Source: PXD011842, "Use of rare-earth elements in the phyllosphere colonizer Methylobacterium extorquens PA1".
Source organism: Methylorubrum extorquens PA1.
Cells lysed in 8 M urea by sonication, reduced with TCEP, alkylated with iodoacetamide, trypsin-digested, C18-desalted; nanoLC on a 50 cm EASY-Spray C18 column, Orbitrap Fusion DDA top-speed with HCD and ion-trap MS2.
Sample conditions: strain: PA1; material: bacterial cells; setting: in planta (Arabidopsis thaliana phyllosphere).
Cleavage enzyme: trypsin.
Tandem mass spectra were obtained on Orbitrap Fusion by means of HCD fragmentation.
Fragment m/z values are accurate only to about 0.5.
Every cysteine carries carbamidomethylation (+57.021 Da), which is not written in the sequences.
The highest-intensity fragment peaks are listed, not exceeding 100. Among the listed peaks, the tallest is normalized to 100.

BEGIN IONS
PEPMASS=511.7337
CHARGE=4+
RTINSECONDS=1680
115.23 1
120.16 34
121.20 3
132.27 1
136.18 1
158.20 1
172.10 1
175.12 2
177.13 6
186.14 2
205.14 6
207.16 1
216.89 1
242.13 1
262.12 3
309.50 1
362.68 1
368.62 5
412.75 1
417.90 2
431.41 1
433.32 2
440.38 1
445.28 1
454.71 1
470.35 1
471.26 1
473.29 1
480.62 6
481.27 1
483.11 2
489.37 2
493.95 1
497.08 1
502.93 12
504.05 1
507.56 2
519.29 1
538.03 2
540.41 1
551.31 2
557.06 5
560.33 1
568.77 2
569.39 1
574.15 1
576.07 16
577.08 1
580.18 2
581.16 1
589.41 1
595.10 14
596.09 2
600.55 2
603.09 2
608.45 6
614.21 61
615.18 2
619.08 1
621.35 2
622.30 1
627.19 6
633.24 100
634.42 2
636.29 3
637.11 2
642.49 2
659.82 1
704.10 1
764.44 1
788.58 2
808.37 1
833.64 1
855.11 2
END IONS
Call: FGGGGGGDRFGGGGGDRFGGGSR
Probability: 0.65
Other candidates: FGGGGDRFGGGGGGGDRFGGGSR (confidence 0.35)
Fragment ions under the best match: 120.16 imm. F, 177.13 a2, 205.14 b2, 368.62 y7++, 480.62 y15+++, 502.93 b12-H2O++ or y11-H2O++, 576.07 y19+++ or b20+++, 595.10 y20+++ or b21+++, 614.21 y21+++, 633.24 y22+++, 642.49 y14++